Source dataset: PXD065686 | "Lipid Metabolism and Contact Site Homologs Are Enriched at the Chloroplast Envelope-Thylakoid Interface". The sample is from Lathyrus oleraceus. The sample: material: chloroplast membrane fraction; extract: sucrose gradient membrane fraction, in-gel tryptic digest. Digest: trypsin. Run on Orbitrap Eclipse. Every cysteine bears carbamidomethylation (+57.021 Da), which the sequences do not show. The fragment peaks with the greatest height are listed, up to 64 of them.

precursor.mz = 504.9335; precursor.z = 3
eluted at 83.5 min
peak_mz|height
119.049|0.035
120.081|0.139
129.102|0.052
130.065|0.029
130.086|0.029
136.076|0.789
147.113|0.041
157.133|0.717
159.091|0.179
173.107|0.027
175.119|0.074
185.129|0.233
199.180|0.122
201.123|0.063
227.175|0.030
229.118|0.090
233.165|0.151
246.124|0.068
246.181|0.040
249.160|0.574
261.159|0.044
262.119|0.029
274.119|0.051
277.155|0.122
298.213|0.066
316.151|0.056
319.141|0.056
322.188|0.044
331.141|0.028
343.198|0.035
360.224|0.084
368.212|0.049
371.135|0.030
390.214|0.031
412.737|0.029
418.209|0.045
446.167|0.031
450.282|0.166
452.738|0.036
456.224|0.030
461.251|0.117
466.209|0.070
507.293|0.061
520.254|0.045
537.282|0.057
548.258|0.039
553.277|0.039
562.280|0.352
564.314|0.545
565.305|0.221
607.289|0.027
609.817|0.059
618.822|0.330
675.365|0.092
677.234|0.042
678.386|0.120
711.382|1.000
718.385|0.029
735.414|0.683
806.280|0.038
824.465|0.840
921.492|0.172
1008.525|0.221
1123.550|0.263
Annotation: 120.081 [F immonium], 136.076 [Y immonium], 159.091 [W immonium], 175.119 [y1], 199.180 [internal LI-CO], 201.123 [internal ID-CO], 227.175 [internal LI], 229.118 [internal ID], 246.124 [internal SW-CO], 249.160 [a2], 274.119 [internal SW], 277.155 [b2], 316.151 [internal IDS], 322.188 [y2], 331.141 [internal SWG], 368.212 [y6++], 446.167 [internal DSWG], 450.282 [y3], 452.738 [y7-NH3++], 461.251 [y7++], 553.277 [y9-H2O++], 562.280 [y9++], 565.305 [y4], 609.817 [y10-H2O++], 618.822 [y10++], 675.365 [y11++], 718.385 [y6-NH3], 735.414 [y6], 921.492 [y7], 1008.525 [y8], 1123.550 [y9]
Call: YLIDSWGIDKFR (confidence 0.99)
Mods: none
Error: +0.9 ppm
Explained intensity: 53%
Order taken from the database: G7-I8